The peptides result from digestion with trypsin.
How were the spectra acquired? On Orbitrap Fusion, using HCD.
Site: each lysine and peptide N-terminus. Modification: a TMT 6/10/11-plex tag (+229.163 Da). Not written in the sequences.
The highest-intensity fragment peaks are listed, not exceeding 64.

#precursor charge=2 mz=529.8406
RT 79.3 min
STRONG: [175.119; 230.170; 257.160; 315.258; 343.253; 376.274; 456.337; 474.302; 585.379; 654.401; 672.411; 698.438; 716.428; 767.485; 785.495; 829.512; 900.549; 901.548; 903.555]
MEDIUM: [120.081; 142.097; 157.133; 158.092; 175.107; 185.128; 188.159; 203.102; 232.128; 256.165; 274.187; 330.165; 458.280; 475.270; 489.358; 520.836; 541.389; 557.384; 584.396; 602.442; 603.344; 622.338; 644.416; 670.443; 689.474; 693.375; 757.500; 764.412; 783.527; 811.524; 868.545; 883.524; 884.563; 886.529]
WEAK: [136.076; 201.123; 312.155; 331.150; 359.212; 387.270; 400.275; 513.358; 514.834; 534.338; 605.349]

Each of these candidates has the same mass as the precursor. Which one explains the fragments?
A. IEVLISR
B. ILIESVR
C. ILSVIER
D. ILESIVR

Result: D, ILESIVR. Matched ions (b and y): 4 for A, 8 for B, 6 for C and 12 for D.

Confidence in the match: 0.99
Labelled peaks: {"b4": 672.411, "y1": 175.119, "intact tag": 230.170, "b5": 785.495, "y6": 716.428, "b1": 343.253, "b3": 585.379, "y4": 474.302, "a1": 315.258, "b2": 456.337, "y2-NH3": 257.160, "b5-H2O": 767.485, "b4-H2O": 654.401, "a5": 757.500, "b6": 884.563, "y1-NH3": 158.092, "y5": 603.344, "prec-H2O++": 520.836, "internal LES": 330.165, "y2": 274.187, "a3": 557.384, "a4": 644.416, "internal LES-H2O": 312.155, "y3": 387.270, "internal SI": 201.123}